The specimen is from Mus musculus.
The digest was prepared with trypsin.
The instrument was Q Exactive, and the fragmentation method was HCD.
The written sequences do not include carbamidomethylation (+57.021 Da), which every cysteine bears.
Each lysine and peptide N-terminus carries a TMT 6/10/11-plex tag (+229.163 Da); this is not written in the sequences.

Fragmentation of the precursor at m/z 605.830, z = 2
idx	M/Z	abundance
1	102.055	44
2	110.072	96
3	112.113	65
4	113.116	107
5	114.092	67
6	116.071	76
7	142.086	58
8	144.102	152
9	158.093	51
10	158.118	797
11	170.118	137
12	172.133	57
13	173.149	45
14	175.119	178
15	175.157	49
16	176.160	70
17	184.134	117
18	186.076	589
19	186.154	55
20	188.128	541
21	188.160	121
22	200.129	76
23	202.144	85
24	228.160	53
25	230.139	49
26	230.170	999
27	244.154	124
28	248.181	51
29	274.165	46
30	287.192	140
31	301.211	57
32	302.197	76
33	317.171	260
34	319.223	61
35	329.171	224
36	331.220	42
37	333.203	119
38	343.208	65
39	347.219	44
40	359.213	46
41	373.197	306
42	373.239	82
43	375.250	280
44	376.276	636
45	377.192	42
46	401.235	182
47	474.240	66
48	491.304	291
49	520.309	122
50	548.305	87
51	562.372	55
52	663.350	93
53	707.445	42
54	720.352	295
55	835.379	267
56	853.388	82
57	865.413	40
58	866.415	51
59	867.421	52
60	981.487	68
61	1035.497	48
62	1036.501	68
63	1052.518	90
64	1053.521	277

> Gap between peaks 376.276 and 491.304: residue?
They sit 115.028 apart, and that matches aspartate (D) (residue mass 115.027).

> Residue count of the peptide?
7 amino acid residues.

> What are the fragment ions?
230.17 whole tag | 287.19 b1 | 373.24 a2 | 376.28 y1 | 401.24 b2 | 491.30 y2 | 520.31 a3 | 548.31 b3 | 663.35 y4 | 720.35 b5 | 835.38 b6

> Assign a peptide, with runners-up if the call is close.
* GNFGDDK (prob. 98%)

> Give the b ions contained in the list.
b1, b2, b3, b5 and b6.

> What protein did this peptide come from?
WD repeat domain 36 (Wdr36, Q3TAQ9), residues 478 to 484.